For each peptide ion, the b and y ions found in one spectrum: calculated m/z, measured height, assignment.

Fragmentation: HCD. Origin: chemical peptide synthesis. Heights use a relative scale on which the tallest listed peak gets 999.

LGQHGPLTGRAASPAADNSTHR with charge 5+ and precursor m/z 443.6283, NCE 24
mz:156.59, i:26, ann:y2^2
mz:171.11, i:103, ann:b2
mz:175.12, i:172, ann:y1
mz:207.12, i:77, ann:y3^2
mz:218.62, i:81, ann:b4^2
mz:247.13, i:93, ann:b5^2
mz:250.63, i:153, ann:y4^2
mz:295.66, i:49, ann:b6^2
mz:307.65, i:507, ann:y5^2
mz:312.18, i:312, ann:y2
mz:323.49, i:223, ann:y9^3
mz:339.86, i:30, ann:b10^3
mz:352.20, i:31, ann:b7^2
mz:363.54, i:28, ann:b11^3
mz:365.17, i:329, ann:y6^2
mz:387.22, i:35, ann:b12^3
mz:400.69, i:392, ann:y7^2
mz:402.72, i:28, ann:b8^2
mz:413.23, i:519, ann:y3
mz:416.23, i:234, ann:b13^3
mz:470.90, i:138, ann:y14^3
mz:472.26, i:58, ann:b15^3
mz:484.73, i:223, ann:y9^2
mz:493.25, i:122, ann:b5
mz:500.26, i:571, ann:y4
mz:504.58, i:617, ann:y15^3
mz:509.28, i:34, ann:b10^2
mz:534.28, i:53, ann:b17^3
mz:542.28, i:284, ann:y16^3
mz:544.80, i:40, ann:b11^2
mz:572.29, i:37, ann:b18^3
mz:574.63, i:245, ann:y17^3
mz:580.32, i:147, ann:b12^2
mz:590.30, i:96, ann:b6
mz:593.63, i:413, ann:y18^3
mz:614.30, i:371, ann:y5
mz:623.84, i:999, ann:b13^2
mz:639.32, i:419, ann:y19^3
mz:707.88, i:485, ann:b15^2
mz:729.33, i:328, ann:y6
mz:743.40, i:139, ann:b16^2
mz:756.37, i:72, ann:y15^2
mz:800.36, i:192, ann:y7
mz:800.91, i:126, ann:b17^2

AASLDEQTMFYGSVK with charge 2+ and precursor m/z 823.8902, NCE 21
mz:143.08, i:96, ann:b2
mz:147.11, i:174, ann:y1
mz:230.11, i:279, ann:b3
mz:246.18, i:99, ann:y2
mz:333.21, i:188, ann:y3
mz:343.20, i:179, ann:b4
mz:390.23, i:669, ann:y4
mz:458.22, i:368, ann:b5
mz:553.30, i:623, ann:y5
mz:587.27, i:266, ann:b6
mz:652.79, i:74, ann:y11^2
mz:700.37, i:734, ann:y6
mz:709.34, i:288, ann:y12^2
mz:715.33, i:247, ann:b7
mz:752.85, i:833, ann:y13^2
mz:788.37, i:120, ann:y14^2
mz:816.37, i:272, ann:b8
mz:831.41, i:603, ann:y7
mz:932.45, i:999, ann:y8
mz:947.41, i:202, ann:b9
mz:1060.51, i:769, ann:y9
mz:1094.48, i:197, ann:b10
mz:1189.56, i:535, ann:y10
mz:1257.55, i:162, ann:b11
mz:1304.58, i:989, ann:y11
mz:1314.57, i:66, ann:b12
mz:1401.60, i:19, ann:b13
mz:1417.67, i:111, ann:y12
mz:1500.67, i:27, ann:b14
mz:1504.70, i:68, ann:y13

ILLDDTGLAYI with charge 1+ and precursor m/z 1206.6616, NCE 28
mz:227.18, i:228, ann:b2
mz:295.17, i:83, ann:y2
mz:340.26, i:55, ann:b3
mz:366.20, i:28, ann:y3
mz:455.29, i:139, ann:b4
mz:570.31, i:146, ann:b5
mz:637.36, i:57, ann:y6
mz:671.36, i:166, ann:b6
mz:728.38, i:999, ann:b7
mz:841.47, i:473, ann:b8
mz:912.50, i:639, ann:b9
mz:980.49, i:27, ann:y9
mz:1075.57, i:202, ann:b10

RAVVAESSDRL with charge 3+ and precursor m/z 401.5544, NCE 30
mz:132.10, i:31, ann:y1
mz:228.15, i:52, ann:b2
mz:249.16, i:20, ann:b5^2
mz:288.20, i:185, ann:y2
mz:289.15, i:33, ann:y5^2
mz:327.21, i:674, ann:b3
mz:403.23, i:194, ann:y3
mz:426.28, i:999, ann:b4
mz:490.26, i:400, ann:y4
mz:497.32, i:814, ann:b5
mz:577.29, i:915, ann:y5
mz:626.36, i:293, ann:b6
mz:706.34, i:272, ann:y6
mz:777.37, i:98, ann:y7

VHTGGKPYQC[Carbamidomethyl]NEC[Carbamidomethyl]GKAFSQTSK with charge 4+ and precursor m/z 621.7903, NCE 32
mz:147.11, i:127, ann:y1
mz:234.14, i:113, ann:y2
mz:237.13, i:999, ann:b2
mz:335.19, i:130, ann:y3
mz:338.18, i:92, ann:b3
mz:463.25, i:61, ann:y4
mz:550.28, i:182, ann:y5
mz:557.27, i:134, ann:y10^2
mz:580.32, i:28, ann:b6
mz:635.61, i:147, ann:y16^3
mz:678.31, i:69, ann:y17^3
mz:678.81, i:40, ann:y12^2
mz:686.31, i:66, ann:b12^2
mz:697.35, i:259, ann:y6
mz:716.33, i:174, ann:y19^3
mz:750.01, i:702, ann:y20^3
mz:758.83, i:158, ann:y13^2
mz:768.39, i:431, ann:y7
mz:794.84, i:48, ann:b14^2
mz:795.70, i:35, ann:y21^3
mz:822.86, i:60, ann:y14^2
mz:896.48, i:60, ann:y8
mz:904.39, i:122, ann:y15^2
mz:952.92, i:672, ann:y16^2
mz:1113.54, i:57, ann:y10
mz:1356.62, i:40, ann:y12

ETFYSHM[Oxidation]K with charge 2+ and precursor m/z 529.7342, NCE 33
mz:147.11, i:192, ann:y1
mz:231.10, i:276, ann:b2
mz:294.15, i:487, ann:y2
mz:341.15, i:133, ann:y5^2
mz:378.17, i:68, ann:b3
mz:414.69, i:368, ann:y6^2
mz:431.21, i:283, ann:y3
mz:465.21, i:245, ann:y7^2
mz:518.24, i:999, ann:y4
mz:681.30, i:738, ann:y5
mz:828.37, i:492, ann:y6

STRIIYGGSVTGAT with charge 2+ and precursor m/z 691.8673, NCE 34
mz:120.07, i:427, ann:y1
mz:189.09, i:46, ann:b2
mz:191.10, i:192, ann:y2
mz:248.12, i:57, ann:y3
mz:345.19, i:156, ann:b3
mz:349.17, i:114, ann:y4
mz:458.27, i:143, ann:b4
mz:468.25, i:122, ann:b9^2
mz:568.31, i:175, ann:b11^2
mz:571.36, i:453, ann:b5
mz:596.82, i:92, ann:b12^2
mz:734.42, i:361, ann:b6
mz:791.44, i:138, ann:b7
mz:848.46, i:305, ann:b8
mz:935.49, i:999, ann:b9
mz:1034.56, i:419, ann:b10
mz:1135.61, i:231, ann:b11
mz:1192.63, i:262, ann:b12

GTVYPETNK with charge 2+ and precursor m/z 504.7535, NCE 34
mz:159.08, i:76, ann:b2
mz:258.14, i:59, ann:b3
mz:261.16, i:97, ann:y2
mz:294.65, i:125, ann:y5^2
mz:362.20, i:219, ann:y3
mz:376.18, i:53, ann:y6^2
mz:491.25, i:70, ann:y4
mz:588.30, i:999, ann:y5
mz:751.36, i:453, ann:y6
mz:850.43, i:88, ann:y7

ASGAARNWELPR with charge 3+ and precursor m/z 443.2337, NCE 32
mz:136.59, i:1, ann:y2^2
mz:159.08, i:96, ann:b2
mz:175.12, i:54, ann:y1
mz:216.10, i:24, ann:b3
mz:272.17, i:90, ann:y2
mz:287.14, i:7, ann:b4
mz:385.26, i:134, ann:y3
mz:485.76, i:26, ann:y7^2
mz:514.30, i:59, ann:y4
mz:521.28, i:146, ann:y8^2
mz:556.80, i:152, ann:y9^2
mz:577.29, i:23, ann:b11^2
mz:585.31, i:999, ann:y10^2
mz:628.32, i:14, ann:b7
mz:628.83, i:582, ann:y11^2
mz:700.38, i:36, ann:y5
mz:814.42, i:51, ann:y6
mz:943.44, i:3, ann:b9